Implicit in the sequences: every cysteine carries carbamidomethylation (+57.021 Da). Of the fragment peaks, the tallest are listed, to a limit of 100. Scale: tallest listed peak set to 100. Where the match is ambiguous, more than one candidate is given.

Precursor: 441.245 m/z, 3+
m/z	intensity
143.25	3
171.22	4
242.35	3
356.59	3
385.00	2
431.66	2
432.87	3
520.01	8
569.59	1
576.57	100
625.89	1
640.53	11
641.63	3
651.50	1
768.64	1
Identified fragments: {"y8(2+)": 520.01, "y9(2+)": 576.57, "b2": 171.22, "a2": 143.25}
Proposed peptide: AVLFCLSEDK[Label:13C(6)]K[Label:13C(6)]
Match probability: 85%
Other possibilities: none of these, 15%
Organism: Homo sapiens | Measured neutral mass: 1320.713 Da | Order not fixed by the main ion series: A1-V2, F4-K11

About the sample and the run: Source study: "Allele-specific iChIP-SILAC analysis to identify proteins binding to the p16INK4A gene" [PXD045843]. The sample analysed here came from Homo sapiens. Sample details: strain: HCT116; material: cells; treatment: anti-FLAG immunoprecipitation (iChIP of p16INK4A locus). Proteolysis: trypsin. Acquisition details: instrument LTQ Orbitrap Velos, fragmentation CID. MS2 resolution: low (0.5 m/z tolerance).